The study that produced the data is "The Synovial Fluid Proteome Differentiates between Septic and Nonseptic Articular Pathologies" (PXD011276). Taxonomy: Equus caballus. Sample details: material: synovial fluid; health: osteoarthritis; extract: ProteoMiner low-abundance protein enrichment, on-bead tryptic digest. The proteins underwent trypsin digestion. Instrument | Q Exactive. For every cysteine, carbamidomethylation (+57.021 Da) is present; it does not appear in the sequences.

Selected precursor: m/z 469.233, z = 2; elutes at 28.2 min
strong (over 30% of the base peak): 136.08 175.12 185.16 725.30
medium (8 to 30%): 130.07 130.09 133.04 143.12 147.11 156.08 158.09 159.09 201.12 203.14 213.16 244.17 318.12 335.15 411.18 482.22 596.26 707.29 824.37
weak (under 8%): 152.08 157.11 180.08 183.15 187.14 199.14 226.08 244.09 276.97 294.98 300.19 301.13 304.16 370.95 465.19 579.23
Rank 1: LVENFCR
Chance of being right: 0.99
Calculated monoisotopic mass: 936.4487 Da
Intensity explained: 64%
Cleavages seen: 6 of 6
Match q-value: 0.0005
Species: Equus caballus
Residues the ladder does not order: none
Peak assignments:
mz,ion
133.04,Imm-C(cam)
157.11,y1-H2O
158.09,y1-NH3
175.12,y1
185.16,a2
213.16,b2
226.08,internal EN-H2O
244.09,internal EN
318.12,y2-NH3
335.15,y2
465.19,y3-NH3
482.22,y3
579.23,y4-NH3
596.26,y4
707.29,y5-H2O
725.30,y5
824.37,y6